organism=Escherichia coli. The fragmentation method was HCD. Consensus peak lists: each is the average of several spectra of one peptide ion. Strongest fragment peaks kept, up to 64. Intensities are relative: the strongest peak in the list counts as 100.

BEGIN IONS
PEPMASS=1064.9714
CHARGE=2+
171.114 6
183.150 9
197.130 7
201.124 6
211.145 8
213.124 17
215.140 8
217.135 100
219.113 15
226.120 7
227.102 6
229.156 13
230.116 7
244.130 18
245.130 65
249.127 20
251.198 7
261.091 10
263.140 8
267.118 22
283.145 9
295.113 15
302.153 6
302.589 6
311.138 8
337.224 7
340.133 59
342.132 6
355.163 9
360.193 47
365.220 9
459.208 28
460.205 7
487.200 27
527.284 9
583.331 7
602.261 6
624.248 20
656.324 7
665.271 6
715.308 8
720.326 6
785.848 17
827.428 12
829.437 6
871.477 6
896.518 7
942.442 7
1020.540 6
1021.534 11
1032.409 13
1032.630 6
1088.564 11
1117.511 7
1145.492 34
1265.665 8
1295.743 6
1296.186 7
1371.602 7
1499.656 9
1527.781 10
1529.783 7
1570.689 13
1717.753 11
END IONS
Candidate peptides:
1) GIMEGEYDHLPEQAFYMV (confidence 99%)
Intensity explained: 16%
Backbone bonds with an ion: 9 of 17
Protein match: ATP synthase subunit beta (atpD, P0ABB4)
Position in protein: 430-447
Protein's organism: Escherichia coli
Order taken from the database: G1-I2, E4-H9, P11-E12, M17-V18
Fragment matches: 249.127 y2 +MV, 171.114 b2 +GI, 302.153 b3 +M, 1032.409 b9, 1145.492 b10 +L, 1371.602 b12 +PE, 1499.656 b13 +Q, 1570.689 b14 +A, 785.848 b14++, 1717.753 b15 +F, 1117.511 a10